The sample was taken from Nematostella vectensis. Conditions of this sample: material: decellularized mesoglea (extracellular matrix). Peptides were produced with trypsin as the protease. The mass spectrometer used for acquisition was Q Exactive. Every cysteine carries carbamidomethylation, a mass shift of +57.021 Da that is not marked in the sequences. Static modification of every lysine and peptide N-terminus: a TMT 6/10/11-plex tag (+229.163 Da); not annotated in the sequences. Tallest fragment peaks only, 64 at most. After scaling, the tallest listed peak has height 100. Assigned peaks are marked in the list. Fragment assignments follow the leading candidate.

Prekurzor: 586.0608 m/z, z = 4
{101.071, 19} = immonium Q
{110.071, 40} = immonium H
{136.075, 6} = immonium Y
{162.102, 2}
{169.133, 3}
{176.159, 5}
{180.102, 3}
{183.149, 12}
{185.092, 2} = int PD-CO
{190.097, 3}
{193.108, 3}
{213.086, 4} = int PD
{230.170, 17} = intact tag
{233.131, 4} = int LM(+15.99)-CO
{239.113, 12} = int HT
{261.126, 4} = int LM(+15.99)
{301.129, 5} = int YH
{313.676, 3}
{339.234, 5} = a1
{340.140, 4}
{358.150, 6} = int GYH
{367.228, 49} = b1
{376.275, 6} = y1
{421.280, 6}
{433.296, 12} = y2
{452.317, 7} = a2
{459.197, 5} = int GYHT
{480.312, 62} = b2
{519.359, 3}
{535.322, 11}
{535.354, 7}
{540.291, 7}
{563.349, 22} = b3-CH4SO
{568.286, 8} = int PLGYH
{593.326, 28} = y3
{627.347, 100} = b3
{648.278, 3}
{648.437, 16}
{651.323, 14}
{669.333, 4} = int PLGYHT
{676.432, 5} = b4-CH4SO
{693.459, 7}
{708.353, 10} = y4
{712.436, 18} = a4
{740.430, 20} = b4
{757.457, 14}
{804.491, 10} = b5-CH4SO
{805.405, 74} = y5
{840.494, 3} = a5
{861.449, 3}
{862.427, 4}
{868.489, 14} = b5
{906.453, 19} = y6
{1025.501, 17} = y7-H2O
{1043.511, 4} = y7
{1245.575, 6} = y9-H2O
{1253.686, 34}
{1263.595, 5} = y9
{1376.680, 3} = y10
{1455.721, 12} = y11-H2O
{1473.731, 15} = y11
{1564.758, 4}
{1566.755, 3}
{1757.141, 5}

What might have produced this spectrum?
HLM(+15.99)IQPLGYHTPDCGK, 0.99

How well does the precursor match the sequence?
From the calculated m/z, 586.0604, an error of +0.7 ppm follows.

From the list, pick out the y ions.
y1, y2, y3, y4, y5, y6, y7, y9, y10 and y11.

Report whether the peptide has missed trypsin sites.
None present.